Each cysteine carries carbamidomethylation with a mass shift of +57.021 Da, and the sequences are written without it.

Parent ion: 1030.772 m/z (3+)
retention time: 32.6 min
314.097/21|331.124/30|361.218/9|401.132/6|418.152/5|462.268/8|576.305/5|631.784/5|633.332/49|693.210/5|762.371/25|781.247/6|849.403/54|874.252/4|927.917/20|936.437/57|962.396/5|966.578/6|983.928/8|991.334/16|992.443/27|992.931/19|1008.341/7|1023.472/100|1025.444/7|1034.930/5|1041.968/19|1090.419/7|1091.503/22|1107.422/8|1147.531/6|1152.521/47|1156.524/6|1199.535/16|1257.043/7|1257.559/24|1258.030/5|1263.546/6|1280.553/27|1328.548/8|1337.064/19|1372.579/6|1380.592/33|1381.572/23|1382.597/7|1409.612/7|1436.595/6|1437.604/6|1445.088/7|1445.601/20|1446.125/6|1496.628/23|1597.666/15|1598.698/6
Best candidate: SNESCDSEVVEKETSEQESSSEGNTSVR
Match probability: 99%
Next best: none
Mods: only the fixed ones
Chemical formula: C118H192N36O59S
Share of listed intensity explained: 84%
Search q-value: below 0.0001
Protein: RRM domain-containing protein (A0A7M7Q1L4)
Measured neutral mass: 3089.294 Da
Fragment matches: [(361.218, "y3"), (462.268, "y4"), (576.305, "y5"), (633.332, "y6"), (762.371, "y7"), (849.403, "y8"), (936.437, "y9"), (1023.472, "y10"), (1152.521, "y11"), (1280.553, "y12"), (1409.612, "y13"), (1496.628, "y14"), (1597.666, "y15"), (927.917, "y17²⁺"), (992.443, "y18²⁺"), (1041.968, "y19²⁺"), (1091.503, "y20²⁺"), (1199.535, "y22²⁺"), (1257.043, "y23²⁺"), (1337.064, "y24²⁺"), (1380.592, "y25²⁺"), (1445.088, "y26²⁺"), (331.124, "b3"), (418.152, "b4"), (693.210, "b6"), (1008.341, "b9"), (1107.422, "b10"), (1263.546, "y12-NH3"), (631.784, "y12-H2O²⁺"), (983.928, "y18-NH3²⁺"), (1147.531, "y21-NH3²⁺"), (1328.548, "y24-NH3²⁺"), (1436.595, "y26-NH3²⁺"), (314.097, "b3-NH3"), (401.132, "b4-NH3"), (991.334, "b9-NH3"), (1090.419, "b10-NH3"), (1445.601, "y26²⁺ iso1")]

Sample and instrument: Sample species: Nasonia vitripennis. Enzyme: trypsin. Mass spectrometer used: Q Exactive HF.